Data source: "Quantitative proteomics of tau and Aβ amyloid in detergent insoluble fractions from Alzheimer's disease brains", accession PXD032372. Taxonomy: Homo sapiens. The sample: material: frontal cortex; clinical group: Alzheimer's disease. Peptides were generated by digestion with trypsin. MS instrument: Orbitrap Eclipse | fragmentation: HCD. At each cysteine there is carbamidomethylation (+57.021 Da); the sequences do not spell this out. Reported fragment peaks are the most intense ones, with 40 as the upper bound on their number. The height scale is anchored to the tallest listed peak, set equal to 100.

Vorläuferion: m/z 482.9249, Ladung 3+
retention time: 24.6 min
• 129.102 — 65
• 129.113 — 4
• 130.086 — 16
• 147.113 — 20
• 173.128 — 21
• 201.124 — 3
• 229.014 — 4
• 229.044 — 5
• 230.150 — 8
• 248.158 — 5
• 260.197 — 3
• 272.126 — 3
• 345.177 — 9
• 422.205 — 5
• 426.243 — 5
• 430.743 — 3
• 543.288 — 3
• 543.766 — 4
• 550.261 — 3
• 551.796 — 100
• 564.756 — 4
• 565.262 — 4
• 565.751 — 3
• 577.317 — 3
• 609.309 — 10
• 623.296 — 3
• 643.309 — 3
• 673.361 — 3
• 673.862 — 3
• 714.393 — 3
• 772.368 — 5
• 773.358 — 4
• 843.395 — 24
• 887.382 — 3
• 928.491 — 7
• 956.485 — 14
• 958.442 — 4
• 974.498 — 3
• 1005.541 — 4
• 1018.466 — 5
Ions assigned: 147.113 y1 | 260.197 y2 | 1005.541 y8 | 551.796 y9++ | 609.309 y10++ | 673.361 y11++ | 230.150 b2 | 345.177 b3 | 129.102 y1-H2O | 130.086 y1-NH3 | 543.288 y9-NH3++ | 550.261 b9-NH3++ | 772.368 internal PPRYEE | 129.113 immonium R | 673.862 y11++ M+1
Match: TKDPPRYEEAIK (prob. 99%)
PTMs: none
Molecular formula: C64H103N17O21
Cleavages seen: 6 of 11
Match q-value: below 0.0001
Taxon: Homo sapiens